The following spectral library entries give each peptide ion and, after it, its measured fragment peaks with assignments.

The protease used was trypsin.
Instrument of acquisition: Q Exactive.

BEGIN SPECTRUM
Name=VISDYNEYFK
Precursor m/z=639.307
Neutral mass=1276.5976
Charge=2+
136.074 <61> [imm(Y)]  147.113 <52> [y1]  173.129 <21>
183.149 <39>  185.165 <541> [a2]  189.087 <22>
213.160 <97> [b2]  217.082 <21>  234.145 <22>
244.093 <43> [NE internal]  278.114 <31> [YN internal]  294.181 <56> [y2]
304.162 <23>  366.129 <26> [SDY internal]  407.156 <83> [YNE internal]
457.245 <115> [y3]  480.172 <26> [SDYN internal]  522.183 <21> [DYNE internal]
568.275 <23> [y4-H2O]  586.288 <62> [y4]  591.204 <30>
592.188 <33>  609.215 <140>  689.337 <26>
700.329 <80> [y5]  722.337 <40>  727.256 <46>
744.284 <24>  755.255 <21>  772.278 <48>
835.426 <24>  863.393 <211> [y6]  915.432 <101>
978.421 <124> [y7]  1036.495 <21>  1044.475 <30>
1047.438 <32> [y8-H2O]  1065.453 <999> [y8]  1178.539 <74> [y9]
1254.609 <137>
END SPECTRUM
Reliability: secure

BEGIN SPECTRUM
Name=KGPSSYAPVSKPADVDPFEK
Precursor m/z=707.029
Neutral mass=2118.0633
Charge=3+
147.112 <76> [y1]  159.113 <38>  169.097 <61> [b2-NH3]
175.119 <60>  199.976 <61>  216.135 <259> [SK internal]
240.135 <67>  245.129 <55> [PF internal]  258.145 <123> [y2-H2O]
276.156 <100> [y2]  284.124 <114> [PAD internal]  355.197 <44> [APVS internal]
374.172 <120> [PFE internal]  395.240 <52>  403.206 <112>
412.256 <49> [PVSK internal]  423.224 <39> [y3]  498.221 <232> [PADVD internal]
502.266 <43> [y4-H2O]  518.231 <46>  520.277 <985> [y4]
589.269 <217>  620.304 <58> [b6]  691.341 <528> [b7]
718.312 <340>  734.373 <78> [y6]  817.386 <98>
849.402 <137> [y7]  859.465 <76> [a9]  887.464 <308> [b9]
904.411 <249>  909.466 <56>  920.440 <147> [y8]
956.483 <77> [b10-H2O]  974.499 <199> [b10]  999.482 <40> [y9-H2O]
1017.490 <999> [y9]  1102.586 <204> [b11]  1232.614 <71> [y11]
1599.805 <321> [b16]
END SPECTRUM
Reliability: secure

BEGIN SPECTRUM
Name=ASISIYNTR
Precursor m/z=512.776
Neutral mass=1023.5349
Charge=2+
72.081 <13>  83.061 <11>  86.097 <738> [imm(L/I)]
113.072 <19>  131.082 <59> [a2]  136.076 <24> [imm(Y)]
141.066 <13> [b2-H2O]  158.093 <15> [y1-NH3]  159.077 <67> [b2]
173.129 <146> [SI-CO internal]  175.119 <43> [y1]  176.649 <16>
183.113 <18> [SI-H2O internal]  201.124 <78> [SI internal]  226.156 <13>
254.150 <72> [b3-H2O]  259.140 <20> [y2-NH3]  270.145 <22> [SIS-H2O internal]
276.167 <22> [y2]  278.114 <12> [YN internal]  288.156 <14> [SIS internal]
323.173 <17>  341.182 <67> [b4-H2O]  359.193 <22> [b4]
373.184 <36> [y3-NH3]  390.210 <66> [y3]  536.248 <37> [y4-NH3]
553.274 <408> [y4]  666.357 <299> [y5]  735.382 <25> [y6-H2O]
736.372 <24>  753.389 <999> [y6]  763.375 <14>
866.475 <111> [y7]  953.503 <18> [y8]
END SPECTRUM
Reliability: secure

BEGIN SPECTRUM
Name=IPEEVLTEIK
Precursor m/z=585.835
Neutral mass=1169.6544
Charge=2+
84.044 <54> [imm(E-H2O)]  84.082 <80> [imm(K-NH3)]  86.097 <638> [imm(L/I)]
102.055 <101> [imm(E)]  129.102 <114> [y1-H2O]  130.086 <90> [y1-NH3]
136.076 <51>  147.113 <205> [y1]  175.119 <55>
183.150 <83> [a2]  198.951 <54>  199.108 <262> [PE-CO internal]
211.144 <51> [b2]  227.103 <269> [PE internal]  231.098 <49> [TE internal]
260.197 <264> [y2]  326.171 <54>  356.145 <276> [PEE internal]
455.212 <212> [PEEV internal]  490.288 <212> [y4]  513.351 <81>
540.305 <57> [a5]  554.284 <54>  568.298 <113> [b5]
572.292 <52>  603.371 <258> [y5]  651.337 <68>
683.324 <52>  699.416 <61>  702.440 <255> [y6]
770.454 <119>  780.378 <76>  798.390 <113>
813.472 <68> [y7-H2O]  831.482 <564> [y7]  898.508 <76>
942.514 <94> [y8-H2O]  960.525 <659> [y8]  1039.569 <70> [y9-H2O]
1057.579 <999> [y9]
END SPECTRUM
Reliability: secure

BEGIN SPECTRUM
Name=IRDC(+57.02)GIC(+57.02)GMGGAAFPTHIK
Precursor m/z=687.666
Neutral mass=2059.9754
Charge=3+
218.059 <58> [C(+57.02)G internal]  251.150 <81> [HI internal]  336.167 <147> [PTH internal]
380.193 <60>  397.256 <171> [y3]  449.251 <145> [PTHI internal]
498.305 <72> [y4]  577.346 <85> [y5-H2O]  595.357 <999> [y5]
602.272 <308> [b5]  667.356 <71>  715.356 <402> [b6]
728.313 <135>  739.351 <86>  742.425 <418> [y6]
784.380 <57>  813.463 <422> [y7]  819.323 <103>
847.396 <70> [a7]  852.439 <93>  875.386 <122> [b7]
884.500 <119> [y8]  904.414 <309> [a8]  932.408 <973> [b8]
941.521 <198> [y9]  987.453 <62>  998.541 <751> [y10]
1020.463 <76>  1035.451 <317> [a9]  1063.447 <93> [b9]
1064.440 <101>  1092.476 <77> [a10]  1120.464 <98> [b10]
1129.579 <65> [y11]  1149.491 <75> [a11]  1177.490 <170> [b11]
1186.604 <157> [y12]  1220.533 <96>  1291.567 <111> [a13]
1319.564 <116> [b13]
END SPECTRUM
Reliability: secure

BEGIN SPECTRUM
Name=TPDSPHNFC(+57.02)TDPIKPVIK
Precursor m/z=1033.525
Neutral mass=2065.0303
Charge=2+
169.133 <81> [PV-CO internal]  197.129 <259> [PV internal]  200.018 <126>
235.119 <79> [PH internal]  242.186 <59> [y2-H2O]  260.197 <189> [y2]
310.212 <140> [PVI internal]  325.223 <43> [KPV internal]  339.239 <59> [PIK internal]
401.167 <66> [b4]  438.307 <163> [y4-H2O]  456.318 <999> [y4]
584.412 <162> [y5]  617.269 <47> [b6-H2O]  635.280 <92> [b6]
636.751 <57> [b11++]  648.443 <92> [PIKPVI internal]  704.299 <44>
749.322 <103> [b7]  775.284 <49>  794.551 <761> [y7]
872.334 <244>  896.387 <110> [b8]  934.474 <76> [y16++]
959.365 <78>  1025.020 <66>  1170.652 <122> [y10]
1228.469 <56>  1254.475 <194> [b11-H2O]  1272.498 <785> [b11]
1317.728 <67> [y11]  1431.755 <189> [y12]  1460.678 <55>
1464.623 <47> [b13-H2O]  1482.633 <332> [b13]  1568.825 <66> [y13]
1610.726 <182> [b14]  1665.879 <201> [y14]  1752.903 <126> [y15]
2066.048 <625> [prec]
END SPECTRUM
Reliability: secure